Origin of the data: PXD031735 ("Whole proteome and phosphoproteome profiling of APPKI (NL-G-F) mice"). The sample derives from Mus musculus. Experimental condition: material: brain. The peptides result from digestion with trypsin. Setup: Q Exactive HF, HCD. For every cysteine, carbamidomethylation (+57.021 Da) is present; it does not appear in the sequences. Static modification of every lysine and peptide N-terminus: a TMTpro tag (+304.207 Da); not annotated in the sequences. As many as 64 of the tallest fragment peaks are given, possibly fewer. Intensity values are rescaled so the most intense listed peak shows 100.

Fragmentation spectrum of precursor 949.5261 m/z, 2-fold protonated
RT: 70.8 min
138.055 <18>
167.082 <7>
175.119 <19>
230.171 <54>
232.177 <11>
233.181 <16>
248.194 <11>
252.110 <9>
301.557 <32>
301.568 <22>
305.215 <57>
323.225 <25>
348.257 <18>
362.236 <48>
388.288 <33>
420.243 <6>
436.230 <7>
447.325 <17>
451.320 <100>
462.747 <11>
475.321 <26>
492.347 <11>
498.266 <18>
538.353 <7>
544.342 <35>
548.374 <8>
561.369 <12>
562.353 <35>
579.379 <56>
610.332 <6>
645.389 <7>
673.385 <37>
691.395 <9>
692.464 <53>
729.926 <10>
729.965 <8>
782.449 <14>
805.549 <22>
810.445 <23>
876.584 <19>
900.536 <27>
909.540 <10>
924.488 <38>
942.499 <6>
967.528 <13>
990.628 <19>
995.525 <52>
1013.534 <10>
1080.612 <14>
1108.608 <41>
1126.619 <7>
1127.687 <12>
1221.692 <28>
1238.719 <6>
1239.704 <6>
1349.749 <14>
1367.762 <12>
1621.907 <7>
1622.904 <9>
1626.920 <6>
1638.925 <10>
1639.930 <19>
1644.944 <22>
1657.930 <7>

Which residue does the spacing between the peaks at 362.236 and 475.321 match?
The gap amounts to 113.085; the matching residue is leucine or isoleucine (L/I) at residue mass 113.084.

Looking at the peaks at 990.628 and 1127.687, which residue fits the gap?
Difference 137.059, in line with histidine (H) (residue mass 137.059).

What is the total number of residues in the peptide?
It has 11 residues.

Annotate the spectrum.
252.110 (int(HN)), 305.215 (tag ion), 362.236 (b(1)), 436.230 (int(HNAL)), 447.325 (a(2)), 451.320 (y(1)), 462.747 (b(6)-H3PO4++), 475.321 (b(2)), 498.266 (b(7)-H3PO4++), 544.342 (b(3)-H3PO4), 561.369 (y(2)-H2O), 562.353 (y(2)-NH3), 579.379 (y(2)), 673.385 (b(4)-H3PO4), 692.464 (y(3)), 805.549 (y(4)), 810.445 (b(5)-H3PO4), 876.584 (y(5)), 900.536 (p-H3PO4++), 924.488 (b(6)-H3PO4), 990.628 (y(6)), 995.525 (b(7)-H3PO4), 1108.608 (b(8)-H3PO4), 1127.687 (y(7)), 1221.692 (b(9)-H3PO4), 1238.719 (y(8)-H2O), 1239.704 (y(8)-NH3), 1349.749 (b(10)-H3PO4)

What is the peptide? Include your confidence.
1. GLS[+79.9663]EHNALLQK (secure)

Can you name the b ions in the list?
b1 and b2.

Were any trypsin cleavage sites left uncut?
No missed sites.

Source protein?
Voltage-dependent N-type calcium channel subunit alpha-1B (Cacna1b, O55017), residues 2219 to 2229.